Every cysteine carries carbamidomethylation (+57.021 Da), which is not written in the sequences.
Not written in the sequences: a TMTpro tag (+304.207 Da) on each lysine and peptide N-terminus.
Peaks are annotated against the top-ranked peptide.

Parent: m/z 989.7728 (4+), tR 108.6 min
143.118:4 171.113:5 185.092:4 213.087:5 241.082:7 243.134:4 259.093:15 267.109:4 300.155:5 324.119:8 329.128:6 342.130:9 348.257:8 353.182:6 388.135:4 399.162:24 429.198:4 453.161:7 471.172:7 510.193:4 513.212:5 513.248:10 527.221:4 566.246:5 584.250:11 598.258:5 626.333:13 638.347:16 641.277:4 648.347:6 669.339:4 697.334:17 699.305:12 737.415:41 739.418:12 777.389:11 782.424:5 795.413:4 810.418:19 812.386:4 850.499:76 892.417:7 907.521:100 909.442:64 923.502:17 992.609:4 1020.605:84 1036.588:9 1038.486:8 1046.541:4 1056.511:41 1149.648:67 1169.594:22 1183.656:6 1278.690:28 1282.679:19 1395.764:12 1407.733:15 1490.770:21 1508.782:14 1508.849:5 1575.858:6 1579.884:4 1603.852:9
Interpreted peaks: 143.118 (LG-CO internal) | 171.113 (LG internal) | 185.092 (PS internal) | 241.082 (EE-H2O internal) | 243.134 (LE internal) | 259.093 (EE internal) | 267.109 (HE internal) | 300.155 (GLE internal) | 329.128 (PAC internal) | 353.182 (PSPA internal) | 388.135 (EEE internal) | 399.162 (y3) | 429.198 (GLEE internal) | 510.193 (y4-NH3) | 513.212 (PSPAC internal) | 513.248 (PACAL internal) | 527.221 (y4) | 584.250 (PSPACA internal) | 598.258 (y5) | 626.333 (PACALL internal) | 638.347 (b3) | 648.347 (PLTAQH internal) | 699.305 (y6) | 737.415 (b4) | 812.386 (y7) | 850.499 (b5) | 892.417 (y8-NH3) | 907.521 (b6) | 909.442 (y8) | 992.609 (a7) | 1020.605 (b7) | 1046.541 (y19++) | 1056.511 (y9) | 1149.648 (b8) | 1169.594 (y10) | 1278.690 (b9) | 1282.679 (y11) | 1395.764 (y12) | 1407.733 (b10) | 1490.770 (b11-H2O) | 1508.782 (b11) | 1508.849 (y13) | 1579.884 (y14) | 1603.852 (b12-H2O)
Best candidate: FADVLGLEEETLGSVPSPACALLLLFPLTAQHEN (99%)
Mods: only the fixed ones; Chemical formula: C173[13C]7H284N40[15N]2O55S; Calculated monoisotopic mass: 3955.0613 Da; Precursor error: +0.2 ppm; Matched intensity: 83%; Backbone bonds with an ion: 22 of 33; Observed mass: 3955.062 Da; Order not fixed by the main ion series: F1-D3, L12-V15, P16-C20, H32-N34

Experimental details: The analysed material came from Rattus norvegicus. Protease for the digest: trypsin. What were the spectra measured on? Q Exactive HF.